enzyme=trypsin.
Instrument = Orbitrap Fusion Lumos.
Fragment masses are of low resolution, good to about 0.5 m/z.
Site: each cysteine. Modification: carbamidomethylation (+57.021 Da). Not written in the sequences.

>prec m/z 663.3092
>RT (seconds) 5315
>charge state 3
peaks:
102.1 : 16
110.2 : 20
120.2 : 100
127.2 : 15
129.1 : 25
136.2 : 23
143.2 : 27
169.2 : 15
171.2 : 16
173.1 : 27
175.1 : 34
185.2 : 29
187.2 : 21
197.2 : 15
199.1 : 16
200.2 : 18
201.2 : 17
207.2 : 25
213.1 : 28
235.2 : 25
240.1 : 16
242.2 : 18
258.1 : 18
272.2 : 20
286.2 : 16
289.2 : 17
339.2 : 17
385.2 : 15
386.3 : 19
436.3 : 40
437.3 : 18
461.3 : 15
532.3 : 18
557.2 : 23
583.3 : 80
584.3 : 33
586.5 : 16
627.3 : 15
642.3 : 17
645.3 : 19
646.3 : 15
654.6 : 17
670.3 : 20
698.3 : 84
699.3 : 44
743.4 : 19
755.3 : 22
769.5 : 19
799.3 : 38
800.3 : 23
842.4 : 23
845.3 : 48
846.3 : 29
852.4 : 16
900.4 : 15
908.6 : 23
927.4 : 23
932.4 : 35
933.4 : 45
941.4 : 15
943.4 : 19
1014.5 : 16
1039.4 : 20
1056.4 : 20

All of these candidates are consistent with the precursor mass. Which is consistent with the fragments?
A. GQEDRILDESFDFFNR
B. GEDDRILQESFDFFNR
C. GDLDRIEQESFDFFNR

Answer: C, GDLDRIEQESFDFFNR.

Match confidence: very high, 99%
Peak labels: 120.2 [immonium F]; 173.1 [b2]; 175.1 [y1]; 258.1 [a3]; 286.2 [b3]; 289.2 [y2]; 436.3 [y3]; 557.2 [b5]; 583.3 [y4]; 584.3 [y4 13C]; 642.3 [a6]; 670.3 [b6]; 698.3 [y5]; 699.3 [y5 13C]; 799.3 [b7]; 800.3 [b7 13C]; 845.3 [y6]; 846.3 [y6 13C]; 908.6 [y14++]; 927.4 [b8]; 932.4 [y7]; 1056.4 [b9]